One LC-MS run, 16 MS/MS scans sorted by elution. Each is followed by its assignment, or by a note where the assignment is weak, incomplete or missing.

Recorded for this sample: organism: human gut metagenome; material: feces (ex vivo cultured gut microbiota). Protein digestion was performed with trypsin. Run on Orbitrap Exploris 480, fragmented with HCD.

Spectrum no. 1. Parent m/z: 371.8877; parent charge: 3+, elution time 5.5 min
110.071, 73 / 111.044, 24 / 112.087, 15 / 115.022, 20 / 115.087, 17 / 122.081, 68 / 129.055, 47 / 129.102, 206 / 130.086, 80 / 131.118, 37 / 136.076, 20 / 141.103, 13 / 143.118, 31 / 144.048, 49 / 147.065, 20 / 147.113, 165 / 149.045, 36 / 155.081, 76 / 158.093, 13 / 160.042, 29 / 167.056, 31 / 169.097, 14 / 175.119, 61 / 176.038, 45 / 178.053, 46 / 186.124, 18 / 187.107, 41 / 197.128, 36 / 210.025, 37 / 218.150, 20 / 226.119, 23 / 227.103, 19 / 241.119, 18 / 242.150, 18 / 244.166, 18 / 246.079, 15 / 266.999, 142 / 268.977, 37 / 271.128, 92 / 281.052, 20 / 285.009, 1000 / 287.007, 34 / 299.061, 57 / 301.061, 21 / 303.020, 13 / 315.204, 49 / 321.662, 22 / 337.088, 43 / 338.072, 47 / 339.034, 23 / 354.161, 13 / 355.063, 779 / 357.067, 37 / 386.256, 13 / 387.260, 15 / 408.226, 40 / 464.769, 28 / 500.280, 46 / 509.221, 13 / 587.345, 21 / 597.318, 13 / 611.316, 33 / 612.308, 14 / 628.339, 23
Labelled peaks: nothing assigned
Interpretation: unassigned

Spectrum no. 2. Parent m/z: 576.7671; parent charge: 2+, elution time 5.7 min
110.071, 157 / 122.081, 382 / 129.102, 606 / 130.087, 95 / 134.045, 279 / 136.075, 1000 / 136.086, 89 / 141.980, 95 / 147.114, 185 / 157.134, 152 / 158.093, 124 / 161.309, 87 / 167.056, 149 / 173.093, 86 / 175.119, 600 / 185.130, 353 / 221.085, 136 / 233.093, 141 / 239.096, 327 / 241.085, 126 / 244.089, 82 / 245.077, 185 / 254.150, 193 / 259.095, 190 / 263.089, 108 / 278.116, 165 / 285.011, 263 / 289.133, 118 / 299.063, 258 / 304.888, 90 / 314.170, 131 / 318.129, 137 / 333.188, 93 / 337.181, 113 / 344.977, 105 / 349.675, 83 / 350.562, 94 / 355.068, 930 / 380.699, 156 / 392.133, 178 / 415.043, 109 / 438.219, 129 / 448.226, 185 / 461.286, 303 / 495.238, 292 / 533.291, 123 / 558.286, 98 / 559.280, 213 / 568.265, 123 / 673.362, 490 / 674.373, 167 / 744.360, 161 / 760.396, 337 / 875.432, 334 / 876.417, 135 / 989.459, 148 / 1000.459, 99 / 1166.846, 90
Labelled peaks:
| m/z | ion |
|---|---|
| 175.12 | y1 |
| 333.19 | y3 |
| 461.29 | y4 |
| 760.40 | y7 |
| 380.70 | y7^2 |
| 875.43 | y8 |
| 438.22 | y8^2 |
| 989.46 | y9 |
| 495.24 | y9^2 |
| 278.12 | b2 |
| 158.09 | y1-NH3 |
| 568.27 | prec-NH3^2 |
| 136.08 | immonium Y |
Interpretation: YNDDPSKASR
Reliability: fair, 75%

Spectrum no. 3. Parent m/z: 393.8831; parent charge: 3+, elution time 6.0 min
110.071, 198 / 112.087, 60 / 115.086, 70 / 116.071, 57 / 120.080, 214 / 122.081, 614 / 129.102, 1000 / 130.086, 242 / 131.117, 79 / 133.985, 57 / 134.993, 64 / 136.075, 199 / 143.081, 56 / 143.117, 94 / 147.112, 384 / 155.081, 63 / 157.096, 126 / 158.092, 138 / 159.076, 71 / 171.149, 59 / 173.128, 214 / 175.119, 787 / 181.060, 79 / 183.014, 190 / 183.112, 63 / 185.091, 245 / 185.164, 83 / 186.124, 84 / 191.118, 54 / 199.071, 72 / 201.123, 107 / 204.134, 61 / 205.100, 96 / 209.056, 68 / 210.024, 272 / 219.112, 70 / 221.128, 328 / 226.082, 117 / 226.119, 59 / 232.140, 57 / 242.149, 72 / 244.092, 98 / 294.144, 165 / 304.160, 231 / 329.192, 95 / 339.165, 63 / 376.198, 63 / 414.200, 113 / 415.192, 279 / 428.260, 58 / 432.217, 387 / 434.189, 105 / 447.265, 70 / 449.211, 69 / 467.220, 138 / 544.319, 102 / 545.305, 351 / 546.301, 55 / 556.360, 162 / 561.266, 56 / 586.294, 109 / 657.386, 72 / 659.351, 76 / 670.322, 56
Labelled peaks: nothing assigned
Interpretation: no confident match

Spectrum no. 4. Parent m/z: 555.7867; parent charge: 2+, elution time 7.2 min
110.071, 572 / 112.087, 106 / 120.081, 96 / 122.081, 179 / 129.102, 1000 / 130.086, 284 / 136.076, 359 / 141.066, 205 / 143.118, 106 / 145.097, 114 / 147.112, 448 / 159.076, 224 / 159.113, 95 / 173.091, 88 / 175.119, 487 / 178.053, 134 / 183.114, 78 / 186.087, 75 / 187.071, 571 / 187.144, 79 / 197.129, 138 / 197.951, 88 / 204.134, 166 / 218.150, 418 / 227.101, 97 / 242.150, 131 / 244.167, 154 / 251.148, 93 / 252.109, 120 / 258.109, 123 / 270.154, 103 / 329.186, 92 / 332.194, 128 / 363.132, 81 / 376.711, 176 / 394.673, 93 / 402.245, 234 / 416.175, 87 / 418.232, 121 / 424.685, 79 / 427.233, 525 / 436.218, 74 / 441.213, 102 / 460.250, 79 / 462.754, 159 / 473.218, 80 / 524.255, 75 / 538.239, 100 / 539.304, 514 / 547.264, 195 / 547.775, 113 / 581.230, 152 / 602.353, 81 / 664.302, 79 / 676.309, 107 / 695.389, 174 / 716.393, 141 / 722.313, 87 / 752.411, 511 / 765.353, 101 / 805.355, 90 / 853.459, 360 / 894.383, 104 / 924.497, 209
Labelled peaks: nothing assigned
Interpretation: no reliable match

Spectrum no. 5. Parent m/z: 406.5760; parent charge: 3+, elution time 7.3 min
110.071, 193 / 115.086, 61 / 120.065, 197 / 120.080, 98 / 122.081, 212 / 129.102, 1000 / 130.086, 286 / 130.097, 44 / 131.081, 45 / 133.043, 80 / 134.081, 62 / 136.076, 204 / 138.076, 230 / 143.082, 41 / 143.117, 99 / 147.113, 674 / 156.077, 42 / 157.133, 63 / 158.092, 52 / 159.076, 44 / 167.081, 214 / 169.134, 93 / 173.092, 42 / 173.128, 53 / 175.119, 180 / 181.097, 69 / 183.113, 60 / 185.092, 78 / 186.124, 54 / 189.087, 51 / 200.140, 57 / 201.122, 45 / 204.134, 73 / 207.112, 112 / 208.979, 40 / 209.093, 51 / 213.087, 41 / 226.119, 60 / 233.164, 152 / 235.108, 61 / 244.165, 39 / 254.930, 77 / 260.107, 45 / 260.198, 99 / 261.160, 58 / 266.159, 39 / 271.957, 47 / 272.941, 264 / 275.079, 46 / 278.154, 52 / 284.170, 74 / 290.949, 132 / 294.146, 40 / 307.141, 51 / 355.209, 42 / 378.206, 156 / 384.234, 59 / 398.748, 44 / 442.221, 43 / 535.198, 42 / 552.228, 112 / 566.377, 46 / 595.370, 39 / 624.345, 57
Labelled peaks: nothing assigned
Interpretation: no peptide assigned

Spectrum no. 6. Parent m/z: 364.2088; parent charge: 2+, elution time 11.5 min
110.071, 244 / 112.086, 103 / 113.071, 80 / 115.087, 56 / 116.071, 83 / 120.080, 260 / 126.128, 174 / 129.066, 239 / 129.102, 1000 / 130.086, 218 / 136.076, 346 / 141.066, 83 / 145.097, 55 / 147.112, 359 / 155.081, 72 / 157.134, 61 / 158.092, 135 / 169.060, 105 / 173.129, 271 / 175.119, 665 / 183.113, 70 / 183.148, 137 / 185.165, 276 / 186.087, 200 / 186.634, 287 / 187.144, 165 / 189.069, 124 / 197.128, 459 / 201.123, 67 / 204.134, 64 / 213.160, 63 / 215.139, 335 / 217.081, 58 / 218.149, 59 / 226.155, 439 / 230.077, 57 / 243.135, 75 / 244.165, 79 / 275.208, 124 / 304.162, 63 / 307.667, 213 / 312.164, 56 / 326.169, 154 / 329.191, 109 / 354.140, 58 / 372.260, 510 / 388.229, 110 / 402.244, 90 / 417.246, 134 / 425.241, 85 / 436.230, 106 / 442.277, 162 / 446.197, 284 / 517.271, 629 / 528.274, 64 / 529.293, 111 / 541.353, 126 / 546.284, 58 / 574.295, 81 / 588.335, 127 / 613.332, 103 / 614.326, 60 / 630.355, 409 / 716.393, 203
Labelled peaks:
| m/z | ion |
|---|---|
| 175.12 | y1 |
| 402.24 | y4 |
| 517.27 | y5 |
| 614.33 | y6 |
| 307.67 | y6^2 |
| 326.17 | b3 |
| 425.24 | b4 |
| 158.09 | y1-NH3 |
| 183.15 | a2 |
| 112.09 | immonium R-NH3 |
Interpretation: LPDVAGR
Reliability: fair, 70%
Other candidates: PLEAAAR [speculative, 15%]
The fragments do not clearly separate these candidates.

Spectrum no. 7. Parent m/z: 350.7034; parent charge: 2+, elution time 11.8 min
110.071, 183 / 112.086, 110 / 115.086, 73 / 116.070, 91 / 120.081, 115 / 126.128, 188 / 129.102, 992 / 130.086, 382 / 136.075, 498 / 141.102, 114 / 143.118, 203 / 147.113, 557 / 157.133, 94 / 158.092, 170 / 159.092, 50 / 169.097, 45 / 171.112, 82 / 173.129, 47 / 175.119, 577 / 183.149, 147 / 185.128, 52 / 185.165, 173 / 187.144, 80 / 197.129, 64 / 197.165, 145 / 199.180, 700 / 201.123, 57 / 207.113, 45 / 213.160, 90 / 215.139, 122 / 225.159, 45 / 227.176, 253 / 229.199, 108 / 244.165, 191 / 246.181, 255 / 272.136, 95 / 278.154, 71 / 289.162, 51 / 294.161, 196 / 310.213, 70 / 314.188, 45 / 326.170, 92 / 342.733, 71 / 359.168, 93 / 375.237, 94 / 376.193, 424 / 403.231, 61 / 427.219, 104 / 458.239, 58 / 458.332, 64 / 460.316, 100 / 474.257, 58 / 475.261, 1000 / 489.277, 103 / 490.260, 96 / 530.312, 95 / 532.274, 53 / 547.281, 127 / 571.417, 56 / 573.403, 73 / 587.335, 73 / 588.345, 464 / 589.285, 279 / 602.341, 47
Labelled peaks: nothing assigned
Interpretation: no confident match

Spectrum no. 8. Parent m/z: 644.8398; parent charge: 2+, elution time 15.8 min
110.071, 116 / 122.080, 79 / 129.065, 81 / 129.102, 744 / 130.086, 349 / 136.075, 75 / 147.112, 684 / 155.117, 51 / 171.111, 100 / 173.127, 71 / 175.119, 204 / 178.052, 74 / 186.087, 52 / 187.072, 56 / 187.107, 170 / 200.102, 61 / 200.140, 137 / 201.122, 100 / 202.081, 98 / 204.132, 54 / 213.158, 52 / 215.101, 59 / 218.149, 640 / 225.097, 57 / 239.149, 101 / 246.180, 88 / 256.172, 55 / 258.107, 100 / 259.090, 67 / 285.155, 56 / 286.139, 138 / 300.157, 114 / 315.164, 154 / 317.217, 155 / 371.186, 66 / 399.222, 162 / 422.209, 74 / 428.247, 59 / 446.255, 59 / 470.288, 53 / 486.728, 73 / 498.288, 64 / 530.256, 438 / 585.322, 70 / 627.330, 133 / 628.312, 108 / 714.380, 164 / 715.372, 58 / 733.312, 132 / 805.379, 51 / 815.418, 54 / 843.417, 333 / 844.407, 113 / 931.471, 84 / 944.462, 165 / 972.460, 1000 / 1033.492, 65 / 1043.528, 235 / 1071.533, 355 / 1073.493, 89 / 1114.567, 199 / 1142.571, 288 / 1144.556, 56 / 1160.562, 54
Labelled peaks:
| m/z | ion |
|---|---|
| 147.11 | y1 |
| 218.15 | y2 |
| 317.22 | y3 |
| 446.26 | y4 |
| 805.38 | y7 |
| 1033.49 | y9 |
| 256.17 | b2 |
| 714.38 | b6 |
| 843.42 | b7 |
| 422.21 | b7^2 |
| 972.46 | b8 |
| 486.73 | b8^2 |
| 1071.53 | b9 |
| 1142.57 | b10 |
| 129.10 | y1-H2O |
| 130.09 | y1-NH3 |
| 200.14 | y2-H2O |
| 201.12 | y2-NH3 |
| 428.25 | y4-H2O |
| 239.15 | b2-NH3 |
| 815.42 | a7 |
| 944.46 | a8 |
| 1043.53 | a9 |
| 1114.57 | a10 |
| 171.11 | internal VA |
| 259.09 | internal EE |
| 300.16 | internal EVA |
Interpretation: VRDLTEEEVAK
Reliability: good, 90%
Calculated monoisotopic mass: 1287.6670 Da
Error: -1.5 ppm

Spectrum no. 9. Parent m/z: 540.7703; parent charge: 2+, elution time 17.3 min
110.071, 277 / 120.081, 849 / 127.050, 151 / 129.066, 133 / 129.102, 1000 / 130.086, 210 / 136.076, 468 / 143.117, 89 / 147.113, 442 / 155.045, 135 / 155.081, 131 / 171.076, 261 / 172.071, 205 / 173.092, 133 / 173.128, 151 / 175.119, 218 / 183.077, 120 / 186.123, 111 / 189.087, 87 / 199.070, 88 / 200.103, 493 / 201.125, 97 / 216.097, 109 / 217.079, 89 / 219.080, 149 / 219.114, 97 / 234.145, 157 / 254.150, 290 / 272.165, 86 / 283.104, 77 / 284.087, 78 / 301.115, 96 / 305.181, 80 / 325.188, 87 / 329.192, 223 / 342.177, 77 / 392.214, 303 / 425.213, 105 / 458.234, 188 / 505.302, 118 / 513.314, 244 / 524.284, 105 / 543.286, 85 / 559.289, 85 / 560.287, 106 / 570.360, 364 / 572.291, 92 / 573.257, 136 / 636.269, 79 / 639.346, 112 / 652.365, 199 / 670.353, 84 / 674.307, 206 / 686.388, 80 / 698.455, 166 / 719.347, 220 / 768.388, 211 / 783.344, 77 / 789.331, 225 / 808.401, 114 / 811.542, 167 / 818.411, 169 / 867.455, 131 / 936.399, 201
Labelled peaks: nothing assigned
Interpretation: unidentified

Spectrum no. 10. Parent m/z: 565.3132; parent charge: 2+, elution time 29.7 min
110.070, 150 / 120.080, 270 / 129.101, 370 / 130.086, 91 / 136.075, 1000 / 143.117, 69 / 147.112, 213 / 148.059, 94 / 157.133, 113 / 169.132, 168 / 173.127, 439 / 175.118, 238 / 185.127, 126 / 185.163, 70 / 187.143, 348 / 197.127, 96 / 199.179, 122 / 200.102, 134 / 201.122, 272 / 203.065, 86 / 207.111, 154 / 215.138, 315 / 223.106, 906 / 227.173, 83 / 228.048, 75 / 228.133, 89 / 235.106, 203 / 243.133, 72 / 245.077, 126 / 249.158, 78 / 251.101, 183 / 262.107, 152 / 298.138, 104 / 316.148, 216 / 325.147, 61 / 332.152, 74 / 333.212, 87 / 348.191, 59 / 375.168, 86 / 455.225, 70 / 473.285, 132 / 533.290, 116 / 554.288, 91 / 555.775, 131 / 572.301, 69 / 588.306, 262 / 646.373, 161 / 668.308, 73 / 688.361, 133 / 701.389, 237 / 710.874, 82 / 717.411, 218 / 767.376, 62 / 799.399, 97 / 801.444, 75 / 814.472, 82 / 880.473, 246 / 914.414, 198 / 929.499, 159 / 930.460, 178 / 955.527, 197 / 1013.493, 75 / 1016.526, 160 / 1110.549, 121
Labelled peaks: nothing assigned
Interpretation: unknown

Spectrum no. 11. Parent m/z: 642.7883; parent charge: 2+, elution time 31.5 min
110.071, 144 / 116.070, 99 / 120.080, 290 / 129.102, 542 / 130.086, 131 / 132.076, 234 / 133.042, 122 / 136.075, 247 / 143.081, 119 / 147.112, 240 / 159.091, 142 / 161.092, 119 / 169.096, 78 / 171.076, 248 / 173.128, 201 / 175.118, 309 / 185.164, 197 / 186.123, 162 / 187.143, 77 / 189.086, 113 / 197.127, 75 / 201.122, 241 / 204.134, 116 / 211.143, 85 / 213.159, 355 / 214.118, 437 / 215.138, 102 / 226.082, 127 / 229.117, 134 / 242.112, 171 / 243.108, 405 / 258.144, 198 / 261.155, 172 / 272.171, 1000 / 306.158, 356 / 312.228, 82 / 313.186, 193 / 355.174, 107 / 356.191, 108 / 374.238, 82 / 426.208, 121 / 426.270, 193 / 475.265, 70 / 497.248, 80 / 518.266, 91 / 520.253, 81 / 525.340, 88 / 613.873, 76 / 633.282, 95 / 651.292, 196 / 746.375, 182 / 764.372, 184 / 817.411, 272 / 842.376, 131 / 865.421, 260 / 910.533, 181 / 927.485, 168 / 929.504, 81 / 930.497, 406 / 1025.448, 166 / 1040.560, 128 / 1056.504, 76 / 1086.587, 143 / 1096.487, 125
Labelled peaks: nothing assigned
Interpretation: not identified

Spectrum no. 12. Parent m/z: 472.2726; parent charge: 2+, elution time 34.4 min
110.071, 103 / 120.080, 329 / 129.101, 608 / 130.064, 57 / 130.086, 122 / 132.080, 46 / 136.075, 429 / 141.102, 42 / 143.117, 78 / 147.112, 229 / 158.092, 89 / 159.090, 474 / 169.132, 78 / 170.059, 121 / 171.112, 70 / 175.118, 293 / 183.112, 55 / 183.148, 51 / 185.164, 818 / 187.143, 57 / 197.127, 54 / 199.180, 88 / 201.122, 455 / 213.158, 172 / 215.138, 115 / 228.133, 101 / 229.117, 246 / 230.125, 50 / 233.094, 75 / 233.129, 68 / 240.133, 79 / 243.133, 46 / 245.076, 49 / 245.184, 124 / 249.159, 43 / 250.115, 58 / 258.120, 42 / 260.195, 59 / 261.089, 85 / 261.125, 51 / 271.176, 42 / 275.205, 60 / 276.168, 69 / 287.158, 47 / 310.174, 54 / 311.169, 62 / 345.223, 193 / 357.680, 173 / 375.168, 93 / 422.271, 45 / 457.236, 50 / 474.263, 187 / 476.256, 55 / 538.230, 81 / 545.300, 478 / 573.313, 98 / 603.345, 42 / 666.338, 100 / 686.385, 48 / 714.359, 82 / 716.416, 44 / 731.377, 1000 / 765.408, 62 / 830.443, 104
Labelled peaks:
| m/z | ion |
|---|---|
| 175.12 | y1 |
| 345.22 | y3 |
| 474.26 | y4 |
| 545.30 | y5 |
| 731.38 | y6 |
| 830.44 | y7 |
| 213.16 | b2 |
| 158.09 | y1-NH3 |
| 271.18 | y2-NH3 |
| 457.24 | y4-NH3 |
| 357.68 | y6-NH3^2 |
| 185.16 | a2 |
| 143.12 | internal GL-CO |
| 171.11 | internal GL |
| 230.13 | internal WA-CO |
| 258.12 | internal WA |
| 159.09 | immonium W |
Interpretation: LVWAEGLR
Reliability: good, 95%
Calculated monoisotopic mass: 942.5287 Da
Error: +2.1 ppm

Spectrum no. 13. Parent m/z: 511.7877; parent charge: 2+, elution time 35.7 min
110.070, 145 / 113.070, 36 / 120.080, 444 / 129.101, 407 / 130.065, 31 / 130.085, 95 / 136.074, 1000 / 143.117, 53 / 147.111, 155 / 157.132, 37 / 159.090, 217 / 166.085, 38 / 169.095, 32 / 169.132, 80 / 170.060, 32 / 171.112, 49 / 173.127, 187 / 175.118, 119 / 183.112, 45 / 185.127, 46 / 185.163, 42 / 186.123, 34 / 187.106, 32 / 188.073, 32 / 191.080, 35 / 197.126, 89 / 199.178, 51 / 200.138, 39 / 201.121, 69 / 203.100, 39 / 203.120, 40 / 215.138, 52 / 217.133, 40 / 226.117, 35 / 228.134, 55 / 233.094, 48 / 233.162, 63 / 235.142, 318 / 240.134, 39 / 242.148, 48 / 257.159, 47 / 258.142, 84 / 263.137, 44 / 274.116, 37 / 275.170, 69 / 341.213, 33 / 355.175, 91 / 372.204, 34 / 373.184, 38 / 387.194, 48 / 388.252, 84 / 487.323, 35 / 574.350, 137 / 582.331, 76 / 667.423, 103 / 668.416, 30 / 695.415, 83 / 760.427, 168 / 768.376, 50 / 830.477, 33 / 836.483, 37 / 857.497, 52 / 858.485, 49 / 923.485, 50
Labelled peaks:
| m/z | ion |
|---|---|
| 147.11 | y1 |
| 275.17 | y2 |
| 388.25 | y3 |
| 487.32 | y4 |
| 574.35 | y5 |
| 760.43 | y6 |
| 923.49 | y7 |
| 263.14 | b2 |
| 129.10 | y1-H2O |
| 130.09 | y1-NH3 |
| 257.16 | y2-H2O |
| 258.14 | y2-NH3 |
| 372.20 | y6-NH3^2 |
| 235.14 | a2 |
| 169.10 | internal SV-H2O |
| 187.11 | internal SV |
| 242.15 | internal LQ |
| 274.12 | internal WS |
| 341.21 | internal VLQ |
| 355.18 | internal WSV-H2O |
| 373.18 | internal WSV |
| 136.07 | immonium Y |
| 159.09 | immonium W |
Interpretation: VYWSVLQK
Reliability: firm, 99%
Calculated monoisotopic mass: 1021.5597 Da
Error: +1.2 ppm

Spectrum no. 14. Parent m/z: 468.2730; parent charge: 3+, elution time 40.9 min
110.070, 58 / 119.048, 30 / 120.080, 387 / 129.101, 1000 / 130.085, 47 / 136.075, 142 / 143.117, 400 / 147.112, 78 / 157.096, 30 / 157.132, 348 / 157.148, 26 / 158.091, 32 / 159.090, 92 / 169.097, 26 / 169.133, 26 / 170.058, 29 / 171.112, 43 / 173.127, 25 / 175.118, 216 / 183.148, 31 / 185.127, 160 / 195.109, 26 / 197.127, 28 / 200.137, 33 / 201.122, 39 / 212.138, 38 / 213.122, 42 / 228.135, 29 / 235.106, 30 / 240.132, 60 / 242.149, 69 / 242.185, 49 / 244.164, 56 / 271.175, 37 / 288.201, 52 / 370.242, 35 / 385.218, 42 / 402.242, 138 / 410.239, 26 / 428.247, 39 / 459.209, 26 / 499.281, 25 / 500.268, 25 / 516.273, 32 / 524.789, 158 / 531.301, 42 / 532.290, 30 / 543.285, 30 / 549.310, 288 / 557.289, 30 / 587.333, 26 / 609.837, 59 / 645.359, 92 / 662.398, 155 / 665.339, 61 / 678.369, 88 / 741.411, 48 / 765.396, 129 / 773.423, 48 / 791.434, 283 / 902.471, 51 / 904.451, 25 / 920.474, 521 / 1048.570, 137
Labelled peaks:
| m/z | ion |
|---|---|
| 175.12 | y1 |
| 288.20 | y2 |
| 402.24 | y3 |
| 549.31 | y4 |
| 662.40 | y5 |
| 791.43 | y6 |
| 920.47 | y7 |
| 1048.57 | y8 |
| 524.79 | y8^2 |
| 609.84 | y10^2 |
| 645.36 | y11^2 |
| 185.13 | b2 |
| 242.15 | b3 |
| 741.41 | b7 |
| 158.09 | y1-NH3 |
| 271.18 | y2-NH3 |
| 385.22 | y3-NH3 |
| 531.30 | y4-H2O |
| 532.29 | y4-NH3 |
| 773.42 | y6-H2O |
| 902.47 | y7-H2O |
| 516.27 | y8-NH3^2 |
| 157.13 | a2 |
| 143.12 | internal GL-CO |
| 171.11 | internal GL |
| 200.14 | internal NL-CO |
| 228.14 | internal NL |
| 242.19 | internal LK |
| 370.24 | internal AGLK |
| 428.25 | internal GLKE |
| 500.27 | internal LKEE |
| 120.08 | immonium F |
Interpretation: LAGLKEELFNLR
Reliability: firm, 99%
Calculated monoisotopic mass: 1401.7980 Da
Error: -0.6 ppm

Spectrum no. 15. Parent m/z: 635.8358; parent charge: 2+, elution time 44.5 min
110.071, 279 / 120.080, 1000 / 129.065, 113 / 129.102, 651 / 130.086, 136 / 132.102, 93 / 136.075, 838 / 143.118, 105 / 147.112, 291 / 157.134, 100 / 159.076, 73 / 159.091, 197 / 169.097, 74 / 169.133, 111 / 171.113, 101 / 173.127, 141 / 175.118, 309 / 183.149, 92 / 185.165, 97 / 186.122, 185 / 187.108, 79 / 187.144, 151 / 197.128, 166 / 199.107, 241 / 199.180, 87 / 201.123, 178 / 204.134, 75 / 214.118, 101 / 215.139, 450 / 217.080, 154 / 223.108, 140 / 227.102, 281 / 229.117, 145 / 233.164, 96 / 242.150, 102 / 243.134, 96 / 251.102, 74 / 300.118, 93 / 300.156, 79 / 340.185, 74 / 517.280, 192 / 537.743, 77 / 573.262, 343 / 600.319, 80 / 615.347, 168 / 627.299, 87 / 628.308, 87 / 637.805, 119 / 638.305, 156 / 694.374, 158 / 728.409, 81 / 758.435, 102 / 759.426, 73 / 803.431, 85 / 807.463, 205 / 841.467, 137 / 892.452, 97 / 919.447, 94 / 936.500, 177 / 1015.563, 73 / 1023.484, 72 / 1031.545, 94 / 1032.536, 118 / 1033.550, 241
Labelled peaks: nothing assigned
Interpretation: no peptide assigned

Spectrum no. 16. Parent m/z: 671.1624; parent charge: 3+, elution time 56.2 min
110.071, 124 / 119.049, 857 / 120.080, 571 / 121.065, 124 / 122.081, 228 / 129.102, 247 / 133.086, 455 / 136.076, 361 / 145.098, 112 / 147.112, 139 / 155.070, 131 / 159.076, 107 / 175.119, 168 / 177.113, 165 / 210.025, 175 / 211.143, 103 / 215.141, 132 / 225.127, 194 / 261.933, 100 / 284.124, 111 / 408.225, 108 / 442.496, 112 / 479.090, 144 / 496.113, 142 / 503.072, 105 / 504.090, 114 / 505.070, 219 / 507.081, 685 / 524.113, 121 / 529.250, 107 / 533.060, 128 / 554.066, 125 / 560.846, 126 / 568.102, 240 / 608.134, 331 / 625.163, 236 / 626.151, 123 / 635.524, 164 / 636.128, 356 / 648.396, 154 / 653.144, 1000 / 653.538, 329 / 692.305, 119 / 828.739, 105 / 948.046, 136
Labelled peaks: nothing assigned
Interpretation: unassigned